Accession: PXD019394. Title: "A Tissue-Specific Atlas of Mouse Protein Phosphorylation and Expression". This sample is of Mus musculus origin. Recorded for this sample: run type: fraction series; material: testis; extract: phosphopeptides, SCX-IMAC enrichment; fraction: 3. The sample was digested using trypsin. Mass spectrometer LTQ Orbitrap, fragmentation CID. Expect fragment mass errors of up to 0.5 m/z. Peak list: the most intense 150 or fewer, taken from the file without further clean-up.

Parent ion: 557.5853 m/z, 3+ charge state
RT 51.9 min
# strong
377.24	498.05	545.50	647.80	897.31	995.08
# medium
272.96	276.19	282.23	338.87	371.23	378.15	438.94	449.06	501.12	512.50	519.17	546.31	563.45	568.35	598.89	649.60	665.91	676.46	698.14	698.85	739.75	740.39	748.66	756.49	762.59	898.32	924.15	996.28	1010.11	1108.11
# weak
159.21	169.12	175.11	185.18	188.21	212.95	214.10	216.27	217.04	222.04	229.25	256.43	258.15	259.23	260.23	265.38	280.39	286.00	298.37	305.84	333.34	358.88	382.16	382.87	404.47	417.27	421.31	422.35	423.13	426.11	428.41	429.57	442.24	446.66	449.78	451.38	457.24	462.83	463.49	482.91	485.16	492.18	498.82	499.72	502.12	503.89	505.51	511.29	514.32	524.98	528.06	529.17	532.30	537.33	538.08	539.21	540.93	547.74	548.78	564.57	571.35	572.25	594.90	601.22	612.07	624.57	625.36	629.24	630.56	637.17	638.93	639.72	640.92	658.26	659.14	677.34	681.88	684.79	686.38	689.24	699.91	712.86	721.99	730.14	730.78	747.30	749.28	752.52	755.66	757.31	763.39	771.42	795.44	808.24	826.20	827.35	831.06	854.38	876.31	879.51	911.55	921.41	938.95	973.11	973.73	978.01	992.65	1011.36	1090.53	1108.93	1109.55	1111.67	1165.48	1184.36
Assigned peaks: b10++ at 498.05; y3+ at 377.24; b12++ at 647.80; b10-H3PO4+ at 897.31; y5+ at 676.46; y2+ at 276.19; b13++ at 698.14; b14++ at 748.66; b9+ at 924.15; b14-H2O++ at 739.75; y4+ at 563.45; y4++ or a3+ at 282.23; b13-H3PO4++ at 649.60; b10-H3PO4+ isotope at 898.32; y7++ at 438.94; b12-H3PO4++ at 598.89; b7-H3PO4+ at 568.35; y3+ isotope at 378.15; b4+ at 423.13; b5+ at 538.08; y5+ isotope at 677.34; y6+ at 747.30; y4+ isotope at 564.57; b5+ isotope at 539.21
Best candidate: AAS(ph)LDGAEEALWTTR (prob. 99%)
Theoretical neutral mass: 1669.7349 Da; Error: -0.5 ppm; Bonds covered: 9 of 14; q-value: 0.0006; Species: Mus musculus; Observed mass: 1669.734 Da; Order not fixed by the main ion series: A1-L4, G6-E8